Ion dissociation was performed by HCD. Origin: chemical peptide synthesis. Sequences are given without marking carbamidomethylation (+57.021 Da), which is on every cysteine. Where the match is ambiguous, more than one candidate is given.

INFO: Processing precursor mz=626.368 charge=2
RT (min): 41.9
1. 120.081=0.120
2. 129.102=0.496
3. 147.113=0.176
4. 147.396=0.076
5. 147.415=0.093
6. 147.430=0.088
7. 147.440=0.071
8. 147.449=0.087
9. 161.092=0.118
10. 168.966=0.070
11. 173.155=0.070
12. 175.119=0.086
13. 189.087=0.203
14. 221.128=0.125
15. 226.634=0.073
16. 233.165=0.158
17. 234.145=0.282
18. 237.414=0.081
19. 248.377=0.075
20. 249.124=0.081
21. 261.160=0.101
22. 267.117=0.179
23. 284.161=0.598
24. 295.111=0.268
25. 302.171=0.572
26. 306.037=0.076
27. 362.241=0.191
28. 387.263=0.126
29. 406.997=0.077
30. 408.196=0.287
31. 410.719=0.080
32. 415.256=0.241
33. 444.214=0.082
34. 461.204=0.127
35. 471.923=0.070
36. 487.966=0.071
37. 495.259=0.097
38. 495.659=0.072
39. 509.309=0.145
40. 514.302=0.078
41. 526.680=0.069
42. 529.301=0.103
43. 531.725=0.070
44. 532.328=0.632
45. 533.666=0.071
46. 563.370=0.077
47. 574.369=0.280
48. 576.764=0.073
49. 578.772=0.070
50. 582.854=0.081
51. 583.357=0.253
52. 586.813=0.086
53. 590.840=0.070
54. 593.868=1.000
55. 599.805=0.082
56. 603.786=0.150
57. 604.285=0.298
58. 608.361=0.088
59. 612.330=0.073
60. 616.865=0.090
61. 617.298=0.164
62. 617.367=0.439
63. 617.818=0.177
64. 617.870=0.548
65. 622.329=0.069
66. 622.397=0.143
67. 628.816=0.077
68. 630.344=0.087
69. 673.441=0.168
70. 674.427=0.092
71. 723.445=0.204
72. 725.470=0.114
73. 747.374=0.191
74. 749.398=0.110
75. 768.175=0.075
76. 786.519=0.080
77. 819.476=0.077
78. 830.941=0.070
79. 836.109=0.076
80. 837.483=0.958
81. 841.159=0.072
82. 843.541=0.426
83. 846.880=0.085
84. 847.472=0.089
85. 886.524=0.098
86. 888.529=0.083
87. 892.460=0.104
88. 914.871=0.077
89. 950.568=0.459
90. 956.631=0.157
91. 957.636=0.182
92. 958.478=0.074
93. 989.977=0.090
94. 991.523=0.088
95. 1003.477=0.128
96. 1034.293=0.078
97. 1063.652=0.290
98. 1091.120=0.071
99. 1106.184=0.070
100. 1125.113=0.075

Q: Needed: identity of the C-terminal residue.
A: Lysine (K)

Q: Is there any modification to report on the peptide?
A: Modifications to report: none.

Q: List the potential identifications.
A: STLINTLFKSK
Confidence: firm, 99%

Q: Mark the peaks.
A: 837.48 y7; 532.33 y9++; 284.16 b3-H2O; 302.17 b3; 617.87 p-H2O++ isotope; 129.10 y1-H2O; 950.57 y8; 617.37 p-H2O++; 1063.65 y9; 234.15 y2; 415.26 b4; 723.45 y6; 189.09 b2; 362.24 y3; 147.11 y1; 509.31 y4; 622.40 y5; 387.26 a4; 120.08 immonium F; 161.09 a2; 529.30 b5; 630.34 b6; 582.85 y10++; 819.48 y7-H2O; 612.33 b6-H2O